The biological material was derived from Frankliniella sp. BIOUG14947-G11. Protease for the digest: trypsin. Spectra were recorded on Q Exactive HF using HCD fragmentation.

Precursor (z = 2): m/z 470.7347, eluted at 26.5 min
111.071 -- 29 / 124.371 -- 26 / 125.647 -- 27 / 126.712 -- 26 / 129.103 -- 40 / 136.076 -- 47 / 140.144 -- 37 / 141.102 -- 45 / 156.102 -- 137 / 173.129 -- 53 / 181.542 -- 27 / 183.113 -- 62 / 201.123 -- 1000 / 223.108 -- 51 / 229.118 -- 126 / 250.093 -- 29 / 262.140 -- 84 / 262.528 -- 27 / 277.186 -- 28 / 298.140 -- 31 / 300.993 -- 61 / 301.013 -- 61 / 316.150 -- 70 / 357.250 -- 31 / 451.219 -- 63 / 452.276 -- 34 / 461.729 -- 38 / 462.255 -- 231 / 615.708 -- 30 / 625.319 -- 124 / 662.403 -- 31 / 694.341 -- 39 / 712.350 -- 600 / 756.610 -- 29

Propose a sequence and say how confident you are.
DLSYK[Lactyl]DK, good, 90%

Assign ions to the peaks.
y1-H2O at 129.103 | imm(Y) at 136.076 | a2 at 201.123 | b2 at 229.118 | y2 at 262.140 | b3-H2O at 298.140 | b3 at 316.150 | internal SYK[Lactyl] at 451.219 | precursor-H2O²⁺ at 461.729 | y3 at 462.255 | y4 at 625.319 | y5-H2O at 694.341 | y5 at 712.350

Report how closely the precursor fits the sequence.
The m/z calculates to 470.7347, so the error is -0.1 ppm.

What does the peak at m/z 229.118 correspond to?
The peak at m/z 229.118 comes from b2, that is, the first 2 residues (DL), charge 1+.

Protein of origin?
Prickle planar cell polarity protein 3 (LOC113218218, A0A9C6X9J8, Frankliniella occidentalis), residues 406 to 412; it is shared, with other genes numbering 1.